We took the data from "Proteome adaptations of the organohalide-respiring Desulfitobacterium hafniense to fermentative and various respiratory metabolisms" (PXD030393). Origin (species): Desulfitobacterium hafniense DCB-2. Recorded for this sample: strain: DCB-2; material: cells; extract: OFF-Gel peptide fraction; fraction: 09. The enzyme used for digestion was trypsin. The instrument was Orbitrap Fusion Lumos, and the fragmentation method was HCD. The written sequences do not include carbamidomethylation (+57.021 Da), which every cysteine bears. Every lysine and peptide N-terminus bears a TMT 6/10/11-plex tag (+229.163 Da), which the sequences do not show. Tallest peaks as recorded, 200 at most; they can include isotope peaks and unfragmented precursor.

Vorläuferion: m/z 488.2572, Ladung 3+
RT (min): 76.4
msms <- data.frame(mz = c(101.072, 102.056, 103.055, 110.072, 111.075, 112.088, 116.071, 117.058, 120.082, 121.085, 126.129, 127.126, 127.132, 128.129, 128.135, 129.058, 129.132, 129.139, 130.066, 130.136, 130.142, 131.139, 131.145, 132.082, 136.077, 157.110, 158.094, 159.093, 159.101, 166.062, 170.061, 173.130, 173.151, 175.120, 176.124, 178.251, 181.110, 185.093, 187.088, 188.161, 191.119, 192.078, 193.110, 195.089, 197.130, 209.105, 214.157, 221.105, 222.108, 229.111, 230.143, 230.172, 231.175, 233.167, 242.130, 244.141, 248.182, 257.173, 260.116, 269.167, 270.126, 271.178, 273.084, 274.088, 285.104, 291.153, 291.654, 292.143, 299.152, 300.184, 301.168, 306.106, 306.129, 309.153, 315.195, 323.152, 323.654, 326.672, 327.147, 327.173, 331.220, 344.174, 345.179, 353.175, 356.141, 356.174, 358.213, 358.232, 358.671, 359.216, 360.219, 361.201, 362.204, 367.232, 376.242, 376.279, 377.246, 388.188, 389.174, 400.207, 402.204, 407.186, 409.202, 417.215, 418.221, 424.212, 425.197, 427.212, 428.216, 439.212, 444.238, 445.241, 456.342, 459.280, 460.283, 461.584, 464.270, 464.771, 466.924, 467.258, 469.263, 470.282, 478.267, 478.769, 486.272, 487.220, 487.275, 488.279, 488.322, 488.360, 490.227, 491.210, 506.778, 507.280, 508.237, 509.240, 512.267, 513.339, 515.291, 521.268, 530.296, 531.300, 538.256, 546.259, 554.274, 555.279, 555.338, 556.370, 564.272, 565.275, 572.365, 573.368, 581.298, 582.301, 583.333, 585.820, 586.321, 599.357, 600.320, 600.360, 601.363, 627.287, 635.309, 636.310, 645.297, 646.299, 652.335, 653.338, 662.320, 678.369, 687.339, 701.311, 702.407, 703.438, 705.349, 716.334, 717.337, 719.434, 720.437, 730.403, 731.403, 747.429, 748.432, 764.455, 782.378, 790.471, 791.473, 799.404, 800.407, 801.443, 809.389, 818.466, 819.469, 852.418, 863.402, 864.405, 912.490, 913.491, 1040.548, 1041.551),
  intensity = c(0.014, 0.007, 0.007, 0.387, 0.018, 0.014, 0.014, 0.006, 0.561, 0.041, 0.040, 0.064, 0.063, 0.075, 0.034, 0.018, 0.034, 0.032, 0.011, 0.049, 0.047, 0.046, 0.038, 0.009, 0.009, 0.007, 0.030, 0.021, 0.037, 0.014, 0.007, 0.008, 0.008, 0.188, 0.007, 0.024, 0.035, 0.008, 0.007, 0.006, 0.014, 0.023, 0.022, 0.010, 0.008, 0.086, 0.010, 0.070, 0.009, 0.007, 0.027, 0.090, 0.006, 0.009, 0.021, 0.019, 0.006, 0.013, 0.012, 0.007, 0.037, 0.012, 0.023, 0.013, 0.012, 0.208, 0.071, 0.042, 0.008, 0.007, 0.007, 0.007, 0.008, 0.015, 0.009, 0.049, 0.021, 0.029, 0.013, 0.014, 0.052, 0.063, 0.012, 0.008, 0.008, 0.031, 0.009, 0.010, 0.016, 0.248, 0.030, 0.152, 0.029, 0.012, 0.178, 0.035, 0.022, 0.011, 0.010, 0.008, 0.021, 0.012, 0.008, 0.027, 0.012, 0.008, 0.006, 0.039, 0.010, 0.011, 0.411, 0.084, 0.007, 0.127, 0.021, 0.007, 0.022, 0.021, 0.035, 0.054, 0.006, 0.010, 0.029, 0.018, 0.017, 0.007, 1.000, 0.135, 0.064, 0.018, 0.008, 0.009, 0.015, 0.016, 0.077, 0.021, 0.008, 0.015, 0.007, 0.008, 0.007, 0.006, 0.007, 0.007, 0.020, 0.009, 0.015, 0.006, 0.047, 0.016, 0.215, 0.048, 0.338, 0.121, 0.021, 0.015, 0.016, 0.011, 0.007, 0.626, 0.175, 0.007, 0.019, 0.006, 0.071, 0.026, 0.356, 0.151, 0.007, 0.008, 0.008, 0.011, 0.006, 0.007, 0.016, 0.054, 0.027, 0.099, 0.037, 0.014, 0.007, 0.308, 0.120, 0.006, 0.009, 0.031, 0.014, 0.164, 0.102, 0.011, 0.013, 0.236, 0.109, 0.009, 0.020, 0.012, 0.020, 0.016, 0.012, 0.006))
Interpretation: EQLFAHM(ox)WR (very strong, 99%)
PTMs: oxidation on M7
Monoisotopic mass: 1461.7390 Da
Explained intensity: 73%
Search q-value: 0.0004
Protein: Stage 0 sporulation protein A homolog (Dhaf_1285, B8G223)
Observed mass: 1461.750 Da
Fragment annotation: 175.120 y1 +R, 361.201 y2 +W, 508.237 y3 +M(ox), 645.297 y4 +H, 323.152 y4²⁺, 716.334 y5 +A, 358.671 y5²⁺, 863.402 y6 +F, 359.216 b1 +E, 600.360 b3 +QL, 747.429 b4 +F, 818.466 b5 +A, 478.267 b6²⁺ +H, 157.110 y1-H2O, 158.094 y1-NH3, 344.174 y2-NH3, 444.238 y3-CH4SO, 490.227 y3-H2O, 491.210 y3-NH3, 581.298 y4-CH4SO, 627.287 y4-H2O, 291.153 y4-CH4SO²⁺, 652.335 y5-CH4SO, 326.672 y5-CH4SO²⁺, 799.404 y6-CH4SO, 912.490 y7-CH4SO, 1040.548 y8-CH4SO, 469.263 b2-H2O, 583.333 b3-NH3, 730.403 b4-NH3, 801.443 b5-NH3, 331.220 a1, 459.280 a2, 572.365 a3, 719.434 a4, 790.471 a5, 466.924 parent-CH4SO³⁺, 181.110 internal-AH-CO, 209.105 internal-AH, 285.104 internal-HM(ox), 356.141 internal-AHM(ox), 356.174 internal-FAH, 101.072 Q immonium, 102.056 E immonium, 110.072 H immonium, 112.088 R-NH3 immonium, 120.082 F immonium, 159.093 W immonium, 230.172 whole tag, 126.129 tag reporter, 127.126 tag reporter, 127.132 tag reporter, 128.129 tag reporter, 128.135 tag reporter, 129.132 tag reporter, 129.139 tag reporter, 130.136 tag reporter, 130.142 tag reporter, 131.139 tag reporter, 131.145 tag reporter, 111.075 H immonium iso1, 121.085 F immonium iso1, 176.124 y1 iso1, 231.175 whole tag iso1, 291.654 y4-CH4SO²⁺ iso1, 323.654 y4²⁺ iso1, 327.173 y5-CH4SO²⁺ iso1, 345.179 y2-NH3 iso1, 360.219 b1 iso1, 362.204 y2 iso1, 445.241 y3-CH4SO iso1, 460.283 a2 iso1, 467.258 parent-CH4SO³⁺ iso1, 478.769 b6²⁺ iso1, 509.240 y3 iso1, 573.368 a3 iso1, 582.301 y4-CH4SO iso1, 601.363 b3 iso1, 646.299 y4 iso1, 653.338 y5-CH4SO iso1, 717.337 y5 iso1, 720.437 a4 iso1, 731.403 b4-NH3 iso1, 748.432 b4 iso1, 791.473 a5 iso1, 800.407 y6-CH4SO iso1, 819.469 b5 iso1, 864.405 y6 iso1, 913.491 y7-CH4SO iso1, 1041.551 y8-CH4SO iso1